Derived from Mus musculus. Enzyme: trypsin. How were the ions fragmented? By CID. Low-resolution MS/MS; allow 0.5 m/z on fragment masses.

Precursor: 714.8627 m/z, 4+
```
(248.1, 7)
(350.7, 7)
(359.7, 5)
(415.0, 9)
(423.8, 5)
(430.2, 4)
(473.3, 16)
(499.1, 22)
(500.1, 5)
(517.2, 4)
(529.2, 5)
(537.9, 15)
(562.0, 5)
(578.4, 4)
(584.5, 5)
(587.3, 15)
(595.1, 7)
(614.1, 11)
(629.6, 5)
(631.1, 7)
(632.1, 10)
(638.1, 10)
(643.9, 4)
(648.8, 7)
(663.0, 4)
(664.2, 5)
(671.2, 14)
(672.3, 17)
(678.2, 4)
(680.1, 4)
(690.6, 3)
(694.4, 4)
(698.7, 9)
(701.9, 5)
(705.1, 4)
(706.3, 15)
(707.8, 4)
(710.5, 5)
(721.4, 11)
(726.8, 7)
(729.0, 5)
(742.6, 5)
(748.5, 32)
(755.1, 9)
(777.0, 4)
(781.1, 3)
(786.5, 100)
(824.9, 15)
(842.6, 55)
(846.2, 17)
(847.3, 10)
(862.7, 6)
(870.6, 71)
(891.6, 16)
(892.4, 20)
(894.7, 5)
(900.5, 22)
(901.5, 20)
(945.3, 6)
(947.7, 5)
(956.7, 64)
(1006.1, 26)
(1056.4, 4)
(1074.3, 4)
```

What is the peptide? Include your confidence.
[TMT6plex]-SISNSQVEVLENC[Carbamidomethyl]GHSVVMERPR
Est. probability: 0.99

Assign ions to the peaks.
430.2 = b2; 473.3 = b7(2+); 537.9 = b8(2+); 587.3 = b9(2+); 638.1 = y16(3+); 671.2 = y17(3+) or y5-NH3; 721.4 = y12(2+); 842.6 = y14(2+); 846.2 = b6; 847.3 = b6 iso1; 892.4 = y15(2+); 956.7 = y16(2+); 1006.1 = y17(2+)